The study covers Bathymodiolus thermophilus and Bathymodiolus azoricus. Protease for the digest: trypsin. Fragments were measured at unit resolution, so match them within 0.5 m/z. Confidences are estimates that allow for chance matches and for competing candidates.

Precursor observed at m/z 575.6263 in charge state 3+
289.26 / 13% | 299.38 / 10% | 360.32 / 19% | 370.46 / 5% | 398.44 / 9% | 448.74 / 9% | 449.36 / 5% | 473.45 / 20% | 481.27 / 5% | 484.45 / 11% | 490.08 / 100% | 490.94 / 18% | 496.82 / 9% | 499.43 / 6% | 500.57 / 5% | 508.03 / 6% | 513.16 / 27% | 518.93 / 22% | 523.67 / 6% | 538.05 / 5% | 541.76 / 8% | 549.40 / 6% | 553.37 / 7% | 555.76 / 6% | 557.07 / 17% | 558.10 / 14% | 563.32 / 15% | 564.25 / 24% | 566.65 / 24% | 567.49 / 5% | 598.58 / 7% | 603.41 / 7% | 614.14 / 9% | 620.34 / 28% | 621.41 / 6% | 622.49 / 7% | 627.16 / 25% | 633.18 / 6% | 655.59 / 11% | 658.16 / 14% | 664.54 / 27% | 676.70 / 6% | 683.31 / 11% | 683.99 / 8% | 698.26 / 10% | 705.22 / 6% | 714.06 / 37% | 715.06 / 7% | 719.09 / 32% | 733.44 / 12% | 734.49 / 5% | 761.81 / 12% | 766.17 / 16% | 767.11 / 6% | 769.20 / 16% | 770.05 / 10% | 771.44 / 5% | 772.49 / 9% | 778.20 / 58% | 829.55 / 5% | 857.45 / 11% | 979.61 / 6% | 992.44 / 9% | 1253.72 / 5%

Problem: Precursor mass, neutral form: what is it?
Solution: 1723.857 Da, calculated as (m/z − 1.00728) × 3.

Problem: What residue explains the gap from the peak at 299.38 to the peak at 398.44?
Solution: Spacing 99.06 -> valine (V), residue mass 99.07.

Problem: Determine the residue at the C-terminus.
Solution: R = arginine.

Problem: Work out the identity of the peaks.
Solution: 289.26 = y2, 360.32 = y3, 473.45 = y4, 620.34 = y5, 733.44 = y6, 448.74 = y7++, 484.45 = y8++, 614.14 = y11++, 664.54 = y12++, 714.06 = y13++, 778.20 = y14++, 299.38 = b3, 398.44 = b4, 499.43 = b5, 829.55 = b9, 992.44 = b10, 496.82 = b10++, 553.37 = b11++, 627.16 = b12++, 683.31 = b13++, 719.09 = b14++, 603.41 = y5-NH3, 518.93 = y9-H2O++, 655.59 = y12-H2O++, 481.27 = b5-H2O, 621.41 = y5 M+1, 734.49 = y6 M+1

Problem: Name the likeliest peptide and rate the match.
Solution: AVQVTDGSAYLM[+15.9949]LANR, 0.99

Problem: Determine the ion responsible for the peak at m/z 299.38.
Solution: mz=299.38; ion=b3; description=the first 3 residues (AVQ), charge 1+

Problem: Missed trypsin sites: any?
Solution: Zero.